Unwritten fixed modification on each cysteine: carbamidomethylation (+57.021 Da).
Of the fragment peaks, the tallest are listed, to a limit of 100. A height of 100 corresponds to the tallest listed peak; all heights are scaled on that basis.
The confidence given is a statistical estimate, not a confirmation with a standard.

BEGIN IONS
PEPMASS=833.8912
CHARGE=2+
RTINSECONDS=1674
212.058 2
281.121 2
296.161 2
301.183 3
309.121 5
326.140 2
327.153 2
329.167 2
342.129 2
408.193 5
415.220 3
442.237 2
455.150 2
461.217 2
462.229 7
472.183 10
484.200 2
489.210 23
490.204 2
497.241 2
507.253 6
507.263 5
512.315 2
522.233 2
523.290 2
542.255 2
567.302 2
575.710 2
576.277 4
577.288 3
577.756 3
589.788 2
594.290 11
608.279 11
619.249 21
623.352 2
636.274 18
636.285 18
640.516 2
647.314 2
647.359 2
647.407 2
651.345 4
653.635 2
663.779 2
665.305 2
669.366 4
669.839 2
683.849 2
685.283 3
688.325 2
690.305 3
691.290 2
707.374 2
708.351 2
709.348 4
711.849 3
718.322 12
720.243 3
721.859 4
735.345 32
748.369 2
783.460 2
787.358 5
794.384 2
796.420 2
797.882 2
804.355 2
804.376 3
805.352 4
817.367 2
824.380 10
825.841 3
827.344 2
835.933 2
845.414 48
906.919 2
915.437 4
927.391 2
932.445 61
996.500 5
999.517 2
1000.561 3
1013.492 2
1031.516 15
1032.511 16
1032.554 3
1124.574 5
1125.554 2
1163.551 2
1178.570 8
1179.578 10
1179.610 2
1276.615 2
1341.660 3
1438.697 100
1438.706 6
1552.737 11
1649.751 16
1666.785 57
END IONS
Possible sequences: {"NNPYFVSPTGQASER": "99%"}
Molecular formula: C72H107N21O25
Theoretical neutral mass: 1665.7747 Da
Matched intensity: 73%
Protein match: TonB-dependent outer membrane receptor (CCNA_02792, A0A0H3CBJ1)
Protein's organism: Caulobacter vibrioides
Precursor neutral mass: 1665.768 Da
Fragment annotation:
m/z 309.12: b3-NH3+
m/z 326.14: b3+
m/z 408.19: PYF internal
m/z 461.22: a4+
m/z 462.23: y4+
m/z 472.18: b4-NH3+
m/z 489.21: b4+
m/z 497.24: YFVS internal
m/z 507.25: y10-H2O++
m/z 507.26: PYFV internal
m/z 522.23: NPYF internal
m/z 542.26: PTGQAS internal
m/z 589.79: y11++
m/z 594.29: PYFVS internal
m/z 608.28: a5+
m/z 619.25: b5-NH3+
m/z 636.27: b5+
m/z 647.31: y6+
m/z 718.32: b6-NH3+
m/z 735.35: b6+
m/z 748.37: y7+
m/z 804.38: b7-H2O+
m/z 805.35: b7-NH3+
m/z 845.41: y8+
m/z 932.45: y9+
m/z 1013.49: y10-H2O+
m/z 1031.52: y10+
m/z 1032.51: y10+ isotope
m/z 1178.57: y11+
m/z 1179.58: y11+ isotope
m/z 1276.62: b12+
m/z 1341.66: y12+
m/z 1438.70: y13+
m/z 1552.74: y14+
m/z 1666.79: parent+

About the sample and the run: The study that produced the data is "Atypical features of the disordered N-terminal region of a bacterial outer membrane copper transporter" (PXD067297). The biological material was derived from Caulobacter vibrioides NA1000. Sample conditions: strain: NA1000; medium: PYE. Protease used: trypsin. MS instrument: timsTOF Pro.